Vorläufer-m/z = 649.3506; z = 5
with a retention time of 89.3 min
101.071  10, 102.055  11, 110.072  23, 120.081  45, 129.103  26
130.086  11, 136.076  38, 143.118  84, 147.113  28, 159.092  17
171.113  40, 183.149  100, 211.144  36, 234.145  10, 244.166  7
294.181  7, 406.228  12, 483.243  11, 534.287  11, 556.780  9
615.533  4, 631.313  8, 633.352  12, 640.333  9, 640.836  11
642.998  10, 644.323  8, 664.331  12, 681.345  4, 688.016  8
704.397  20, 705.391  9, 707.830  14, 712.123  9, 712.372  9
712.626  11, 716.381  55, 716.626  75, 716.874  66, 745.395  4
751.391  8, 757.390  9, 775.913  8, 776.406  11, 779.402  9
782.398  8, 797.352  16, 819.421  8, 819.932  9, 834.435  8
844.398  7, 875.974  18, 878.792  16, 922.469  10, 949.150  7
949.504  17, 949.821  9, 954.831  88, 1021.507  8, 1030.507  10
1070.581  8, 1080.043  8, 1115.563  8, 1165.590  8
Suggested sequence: AVPLPMTVRGHWFLSPRTEYTVAVQTASK
Confidence: 99%
Alternatives: nothing close
Modifications: none
Precursor error: +3.0 ppm
Intensity explained: 59%
Bonds covered: 14 of 28
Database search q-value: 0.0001
Protein: Phytanoyl-CoA hydroxylase-interacting protein-like (Phyhipl, Q8BGT8)
Order not fixed by the main ion series: A1-V2, P3-L4, T7-W12, P16-V22, T26-A27
Interpreted peaks: 101.071 = Q immonium, 102.055 = E immonium, 110.072 = H immonium, 120.081 = F immonium, 129.103 = y1-H2O, 130.086 = y1-NH3, 136.076 = Y immonium, 143.118 = a2, 147.113 = y1, 159.092 = W immonium, 171.113 = b2, 183.149 = int PL-CO, 211.144 = int PL, 234.145 = y2, 406.228 = y4, 534.287 = y5, 633.352 = y6, 640.333 = y12-H2O^2+, 640.836 = y12-H2O^2+ isotope, 704.397 = y7, 775.913 = y14^2+, 819.421 = y15^2+, 875.974 = y16^2+, 878.792 = y23^3+, 922.469 = y24^3+, 949.504 = y17^2+, 954.831 = y25^3+

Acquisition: Sample from Mus musculus. Experimental condition: strain: C57BL/10J; extract: SDS lysate, MED FASP LysC and trypsin digest. Enzyme used for proteolysis: trypsin. The instrument in this experiment was Q Exactive HF; ions were fragmented by HCD.